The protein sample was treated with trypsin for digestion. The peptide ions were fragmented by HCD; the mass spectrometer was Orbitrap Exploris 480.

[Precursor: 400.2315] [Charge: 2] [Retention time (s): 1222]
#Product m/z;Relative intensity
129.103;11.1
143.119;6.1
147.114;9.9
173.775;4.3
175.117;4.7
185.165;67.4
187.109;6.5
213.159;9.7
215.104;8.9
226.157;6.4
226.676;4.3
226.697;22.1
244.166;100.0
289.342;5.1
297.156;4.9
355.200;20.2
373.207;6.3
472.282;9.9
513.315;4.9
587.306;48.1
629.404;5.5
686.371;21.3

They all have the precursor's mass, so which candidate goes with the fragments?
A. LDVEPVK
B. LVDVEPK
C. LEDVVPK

B = LVDVEPK. Matched fragment ions of the b and y series: 3 for A, 7 for B and 3 for C.

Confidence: confident
Labelled peaks: 147.114 y1 +K | 244.166 y2 +P | 373.207 y3 +E | 472.282 y4 +V | 587.306 y5 +D | 686.371 y6 +V | 213.159 b2 +LV | 129.103 y1-H2O | 226.157 y2-H2O | 355.200 y3-H2O | 185.165 a2 | 187.109 VD-CO internal | 215.104 VD internal